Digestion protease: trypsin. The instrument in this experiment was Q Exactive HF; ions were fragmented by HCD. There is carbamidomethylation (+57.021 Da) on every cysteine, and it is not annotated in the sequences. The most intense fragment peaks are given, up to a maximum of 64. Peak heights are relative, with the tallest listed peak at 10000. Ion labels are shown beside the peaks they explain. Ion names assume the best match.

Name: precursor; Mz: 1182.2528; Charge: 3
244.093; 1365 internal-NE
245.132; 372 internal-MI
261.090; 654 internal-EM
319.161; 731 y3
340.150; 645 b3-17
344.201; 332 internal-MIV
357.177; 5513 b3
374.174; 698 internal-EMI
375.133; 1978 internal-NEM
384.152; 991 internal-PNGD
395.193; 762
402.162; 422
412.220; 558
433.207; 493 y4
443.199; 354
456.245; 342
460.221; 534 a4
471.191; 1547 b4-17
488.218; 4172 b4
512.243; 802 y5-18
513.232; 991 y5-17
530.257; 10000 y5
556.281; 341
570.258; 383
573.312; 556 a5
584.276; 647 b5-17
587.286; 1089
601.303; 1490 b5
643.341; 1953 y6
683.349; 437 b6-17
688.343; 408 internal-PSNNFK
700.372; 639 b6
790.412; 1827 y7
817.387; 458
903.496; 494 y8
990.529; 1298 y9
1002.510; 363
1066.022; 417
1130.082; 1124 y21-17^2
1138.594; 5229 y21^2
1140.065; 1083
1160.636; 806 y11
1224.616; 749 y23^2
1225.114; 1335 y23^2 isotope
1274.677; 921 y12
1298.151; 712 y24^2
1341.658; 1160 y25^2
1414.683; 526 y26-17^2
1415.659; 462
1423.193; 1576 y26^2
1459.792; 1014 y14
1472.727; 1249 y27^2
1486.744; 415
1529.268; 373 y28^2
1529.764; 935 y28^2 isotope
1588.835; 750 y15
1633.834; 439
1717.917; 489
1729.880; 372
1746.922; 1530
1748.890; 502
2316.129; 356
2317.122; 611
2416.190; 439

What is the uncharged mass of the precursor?
With 1.00728 as the proton mass, (m/z − 1.00728) × 3 = 3543.737 Da.

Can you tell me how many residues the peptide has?
Length: 32 residues.

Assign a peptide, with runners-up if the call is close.
- LNEMIVYSFGDPSNNFKEGKNGLSIFLPNGDK | confident

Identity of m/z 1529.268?
The annotation at m/z 1529.268 is y28^2, which stands for the last 28 residues (IVYSFGDPSNNFKEGKNGLSIFLPNGDK), charge 2+.